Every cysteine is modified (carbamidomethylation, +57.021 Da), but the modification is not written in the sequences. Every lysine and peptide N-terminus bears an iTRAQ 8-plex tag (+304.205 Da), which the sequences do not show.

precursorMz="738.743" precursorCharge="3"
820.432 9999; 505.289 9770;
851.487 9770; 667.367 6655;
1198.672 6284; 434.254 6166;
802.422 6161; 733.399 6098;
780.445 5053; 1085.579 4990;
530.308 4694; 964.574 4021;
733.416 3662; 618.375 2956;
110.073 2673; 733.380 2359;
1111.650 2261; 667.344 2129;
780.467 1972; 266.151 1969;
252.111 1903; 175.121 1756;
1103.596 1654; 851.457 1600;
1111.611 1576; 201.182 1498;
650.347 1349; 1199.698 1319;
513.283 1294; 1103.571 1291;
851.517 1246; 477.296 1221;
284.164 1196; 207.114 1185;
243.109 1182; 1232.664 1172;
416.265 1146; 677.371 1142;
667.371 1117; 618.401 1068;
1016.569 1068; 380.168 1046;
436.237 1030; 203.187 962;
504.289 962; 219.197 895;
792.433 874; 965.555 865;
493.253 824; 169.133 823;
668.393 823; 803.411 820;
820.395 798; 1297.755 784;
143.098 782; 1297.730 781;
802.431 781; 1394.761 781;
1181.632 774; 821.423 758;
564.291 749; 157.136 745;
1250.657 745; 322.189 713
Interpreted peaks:
| m/z | ion |
|---|---|
| 175.121 | y1 |
| 416.265 | y3 |
| 530.308 | y4 |
| 667.367 | y5 |
| 780.445 | y6 |
| 851.487 | y7 |
| 964.574 | y8 |
| 1111.650 | y9 |
| 1198.672 | y10 |
| 1297.730 | y11 |
| 434.254 | b1 |
| 505.289 | b2 |
| 618.375 | b3 |
| 733.399 | b4 |
| 820.432 | b5 |
| 1016.569 | b7 |
| 1103.596 | b8 |
| 1250.657 | b9 |
| 513.283 | y4-NH3 |
| 650.347 | y5-NH3 |
| 1181.632 | y10-NH3 |
| 802.422 | b5-H2O |
| 1085.579 | b8-H2O |
| 1232.664 | b9-H2O |
| 477.296 | a2 |
| 243.109 | int. NQ |
| 252.111 | int. HN |
| 266.151 | int. SPV-H2O |
| 284.164 | int. SPV |
| 322.189 | int. ALH |
| 380.168 | int. HNQ |
| 493.253 | int. LHNQ |
| 110.073 | H immonium |
Top candidate: EAIDSPVSFLALHNQIR, probability 99%
Modified residues: only the fixed ones
Theoretical neutral mass: 2213.2111 Da
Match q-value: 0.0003
Protein match: Regulator of nonsense transcripts 1 (Upf1, Q9EPU0)
Neutral mass: 2213.207 Da

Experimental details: Organism of origin: Mus musculus. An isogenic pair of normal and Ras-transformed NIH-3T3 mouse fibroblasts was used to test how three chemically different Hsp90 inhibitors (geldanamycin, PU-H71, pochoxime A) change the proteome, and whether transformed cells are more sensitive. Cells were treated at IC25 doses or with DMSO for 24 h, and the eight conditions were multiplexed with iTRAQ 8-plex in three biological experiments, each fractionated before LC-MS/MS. Recorded for this sample: material: cultured fibroblast cells; time: 24 h treatment; medium: DMEM with 10% fetal bovine serum; mixed in run: normal NIH-3T3 and Ras-transformed NIH-3T3 cells treated with vehicle (DMSO), geldanamycin, PU-H71 or pochoxime A. The digest was prepared with trypsin. Instrument: TripleTOF 5600.